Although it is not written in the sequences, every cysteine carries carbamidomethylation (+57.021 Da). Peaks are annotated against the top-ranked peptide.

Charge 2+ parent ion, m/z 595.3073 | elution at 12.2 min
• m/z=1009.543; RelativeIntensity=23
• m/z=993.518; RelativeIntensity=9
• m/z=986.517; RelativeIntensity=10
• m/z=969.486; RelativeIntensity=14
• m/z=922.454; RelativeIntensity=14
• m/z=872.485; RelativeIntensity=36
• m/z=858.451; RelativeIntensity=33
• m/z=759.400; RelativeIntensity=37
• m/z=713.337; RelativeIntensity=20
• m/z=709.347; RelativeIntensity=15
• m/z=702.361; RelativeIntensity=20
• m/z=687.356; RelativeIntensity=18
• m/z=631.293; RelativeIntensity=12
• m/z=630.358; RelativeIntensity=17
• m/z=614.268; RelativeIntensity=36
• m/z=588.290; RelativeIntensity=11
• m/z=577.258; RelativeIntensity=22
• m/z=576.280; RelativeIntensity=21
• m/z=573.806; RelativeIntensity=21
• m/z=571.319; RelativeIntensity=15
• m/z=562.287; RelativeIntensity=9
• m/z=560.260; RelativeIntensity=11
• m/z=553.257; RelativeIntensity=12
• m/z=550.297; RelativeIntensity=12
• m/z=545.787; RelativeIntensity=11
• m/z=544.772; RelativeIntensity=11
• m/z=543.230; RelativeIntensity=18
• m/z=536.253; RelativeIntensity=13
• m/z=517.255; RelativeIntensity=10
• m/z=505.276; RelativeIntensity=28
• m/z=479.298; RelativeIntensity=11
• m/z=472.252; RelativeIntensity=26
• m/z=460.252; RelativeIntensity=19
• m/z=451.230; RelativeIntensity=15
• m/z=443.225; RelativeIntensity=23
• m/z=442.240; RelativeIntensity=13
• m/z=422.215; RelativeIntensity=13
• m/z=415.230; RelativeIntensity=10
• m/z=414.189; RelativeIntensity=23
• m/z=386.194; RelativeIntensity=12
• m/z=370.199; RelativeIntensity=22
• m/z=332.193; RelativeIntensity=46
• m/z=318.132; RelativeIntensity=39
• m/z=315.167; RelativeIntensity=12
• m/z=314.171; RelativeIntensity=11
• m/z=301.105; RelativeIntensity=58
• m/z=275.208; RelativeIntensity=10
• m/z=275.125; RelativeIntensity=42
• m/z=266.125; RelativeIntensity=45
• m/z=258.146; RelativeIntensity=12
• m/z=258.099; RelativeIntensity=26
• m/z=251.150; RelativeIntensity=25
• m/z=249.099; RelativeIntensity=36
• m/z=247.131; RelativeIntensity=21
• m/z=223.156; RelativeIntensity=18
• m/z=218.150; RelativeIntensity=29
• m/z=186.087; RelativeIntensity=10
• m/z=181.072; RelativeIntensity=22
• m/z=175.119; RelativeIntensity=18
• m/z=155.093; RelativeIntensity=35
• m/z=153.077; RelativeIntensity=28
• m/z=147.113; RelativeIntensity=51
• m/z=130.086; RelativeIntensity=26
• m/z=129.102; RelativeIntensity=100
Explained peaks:
147.11 y1+
218.15 y2+
332.19 y3+
460.25 y4+
630.36 y6+
759.40 y7+
872.49 y8+
1009.54 y9+
505.28 y9++
181.07 b1+
318.13 b2+
560.26 b4+
631.29 b5+
129.10 y1-H2O+
130.09 y1-NH3+
315.17 y3-NH3+
442.24 y4-H2O+
443.23 y4-NH3+
153.08 a1+
314.17 internal LEA
451.23 internal HLEA
Rank 1: (carb)-HHLEAVQNAK
How sure: 99%
Modifications: carbamylation on the N-terminus; Formula: C50H80N18O16; Theoretical neutral mass: 1188.6000 Da; Backbone bonds with an ion: 9 of 9; From protein: Bridging integrator 2 (BIN2, Q9UBW5); Residues: 154-163; Taxon: Homo sapiens; Neutral mass: 1188.600 Da; Order not fixed by the main ion series: none

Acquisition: In terms of species, the sample is from Homo sapiens. Digest: trypsin. MS2 fragmentation method: HCD.